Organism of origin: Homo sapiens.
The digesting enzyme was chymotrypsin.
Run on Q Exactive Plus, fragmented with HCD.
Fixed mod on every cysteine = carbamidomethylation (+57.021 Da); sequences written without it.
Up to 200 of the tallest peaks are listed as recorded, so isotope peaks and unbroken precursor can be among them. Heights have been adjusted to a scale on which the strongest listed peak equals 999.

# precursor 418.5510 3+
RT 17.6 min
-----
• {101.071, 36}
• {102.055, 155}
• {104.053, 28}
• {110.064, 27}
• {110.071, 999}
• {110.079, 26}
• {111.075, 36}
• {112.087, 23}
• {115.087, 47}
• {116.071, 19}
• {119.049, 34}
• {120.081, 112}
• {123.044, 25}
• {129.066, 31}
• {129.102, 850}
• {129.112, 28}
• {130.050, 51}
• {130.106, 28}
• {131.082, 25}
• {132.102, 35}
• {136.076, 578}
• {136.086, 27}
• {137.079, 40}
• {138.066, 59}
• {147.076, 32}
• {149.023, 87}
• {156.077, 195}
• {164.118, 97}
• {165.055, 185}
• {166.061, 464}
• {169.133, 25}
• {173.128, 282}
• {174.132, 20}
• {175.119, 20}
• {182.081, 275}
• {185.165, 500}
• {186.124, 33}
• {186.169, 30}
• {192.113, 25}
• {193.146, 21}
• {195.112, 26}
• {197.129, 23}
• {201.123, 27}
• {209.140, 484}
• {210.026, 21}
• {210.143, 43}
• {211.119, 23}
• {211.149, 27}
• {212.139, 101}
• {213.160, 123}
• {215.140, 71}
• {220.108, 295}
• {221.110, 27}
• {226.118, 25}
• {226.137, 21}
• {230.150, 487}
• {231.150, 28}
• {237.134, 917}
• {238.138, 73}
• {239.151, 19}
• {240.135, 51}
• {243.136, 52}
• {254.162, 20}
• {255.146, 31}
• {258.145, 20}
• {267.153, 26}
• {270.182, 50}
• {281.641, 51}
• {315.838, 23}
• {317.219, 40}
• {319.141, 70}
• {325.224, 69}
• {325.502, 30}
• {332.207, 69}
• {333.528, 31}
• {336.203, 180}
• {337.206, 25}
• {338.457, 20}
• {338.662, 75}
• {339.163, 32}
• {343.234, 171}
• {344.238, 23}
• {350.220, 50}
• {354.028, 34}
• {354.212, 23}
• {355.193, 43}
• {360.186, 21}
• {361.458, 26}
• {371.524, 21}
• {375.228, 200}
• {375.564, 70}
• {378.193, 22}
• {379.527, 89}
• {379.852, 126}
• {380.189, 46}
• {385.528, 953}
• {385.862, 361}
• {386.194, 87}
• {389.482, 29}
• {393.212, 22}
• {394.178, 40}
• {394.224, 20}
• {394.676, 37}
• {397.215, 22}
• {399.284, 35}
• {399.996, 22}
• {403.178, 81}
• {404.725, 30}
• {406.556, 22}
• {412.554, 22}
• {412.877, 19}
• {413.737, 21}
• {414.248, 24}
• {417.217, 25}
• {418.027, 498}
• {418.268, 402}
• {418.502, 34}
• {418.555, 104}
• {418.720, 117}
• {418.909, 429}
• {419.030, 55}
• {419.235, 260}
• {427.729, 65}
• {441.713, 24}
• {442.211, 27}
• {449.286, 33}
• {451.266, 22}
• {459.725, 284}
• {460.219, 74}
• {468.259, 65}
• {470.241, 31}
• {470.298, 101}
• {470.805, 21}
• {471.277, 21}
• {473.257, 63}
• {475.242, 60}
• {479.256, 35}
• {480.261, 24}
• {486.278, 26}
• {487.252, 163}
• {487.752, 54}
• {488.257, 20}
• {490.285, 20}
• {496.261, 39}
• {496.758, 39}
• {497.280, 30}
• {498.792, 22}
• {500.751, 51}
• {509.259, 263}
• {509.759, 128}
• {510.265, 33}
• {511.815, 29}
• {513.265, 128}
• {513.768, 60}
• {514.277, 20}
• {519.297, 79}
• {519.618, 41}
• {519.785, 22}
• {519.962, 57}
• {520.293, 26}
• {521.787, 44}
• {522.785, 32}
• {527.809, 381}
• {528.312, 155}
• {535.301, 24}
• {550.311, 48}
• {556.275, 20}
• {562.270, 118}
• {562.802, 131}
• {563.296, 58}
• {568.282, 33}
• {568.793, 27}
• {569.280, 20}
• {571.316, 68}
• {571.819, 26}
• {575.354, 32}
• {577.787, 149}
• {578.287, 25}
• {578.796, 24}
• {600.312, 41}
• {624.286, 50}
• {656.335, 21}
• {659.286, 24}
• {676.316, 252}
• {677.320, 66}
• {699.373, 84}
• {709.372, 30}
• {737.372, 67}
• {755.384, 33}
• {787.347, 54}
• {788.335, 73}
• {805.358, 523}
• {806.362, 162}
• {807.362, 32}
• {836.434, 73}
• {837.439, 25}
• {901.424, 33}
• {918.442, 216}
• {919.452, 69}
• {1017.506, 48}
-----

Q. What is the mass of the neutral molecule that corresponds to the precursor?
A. It comes to 1252.631 Da, via (m/z − 1.00728) × 3.

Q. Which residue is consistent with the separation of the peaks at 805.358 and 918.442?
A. The step is 113.084; leucine or isoleucine (L/I) has residue mass 113.084 and matches it.

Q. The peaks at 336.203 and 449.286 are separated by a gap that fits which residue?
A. A difference of 113.083 is observed; it matches leucine or isoleucine (L/I), residue mass 113.084.

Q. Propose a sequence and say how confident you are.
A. VHVIENSRHY
Confidence: 99%

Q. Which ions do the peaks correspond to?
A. Imm-H 110.071 | y9^3+ 385.528 | b2 237.134 | Imm-Y 136.076 | y6 805.358 | VI-28 internal 185.165 | a2 209.140 | y9^3+ 13C 385.862 | y7^2+ 459.725 | y1 182.081 | y8^2+ 509.259 | y5 676.316 | y7 918.442 | b3 336.203 | y6 13C 806.362 | Imm-E 102.055 | y9^2+ 577.787 | y8^2+ 13C 509.759 | VI internal 213.160 | y4 562.270 | y9^3+ 13C2 386.194 | y5^2+ 338.662 | y6-17 788.335 | b2 13C 238.138 | IE-28 internal 215.140 | y2 319.141 | y7 13C 919.452 | y5 13C 677.320 | b8^2+ 468.259 | y3 475.242 | y6-18 787.347 | IE internal 243.136 | y8-17^2+ 500.751 | y4^2+ 281.641 | HVI internal 350.220 | y8 1017.506 | a2 13C 210.143 | Imm-Y 13C 137.079 | y6-18^2+ 394.178 | y6-18^2+ 13C 394.676 | Imm-H 13C 111.075 | b4 449.286 | y7-17 901.424 | y8^2+ 13C2 510.265 | y6 13C2 807.362 | y5^2+ 13C 339.163 | VI-28 internal 13C 186.169 | Imm-R 129.112 | b2-18^2+ 110.064 | b3 13C 337.206 | y9^2+ 13C 578.287 | y5-17 659.286 | Imm-R-17 112.087 | precursor-17^3+ 412.877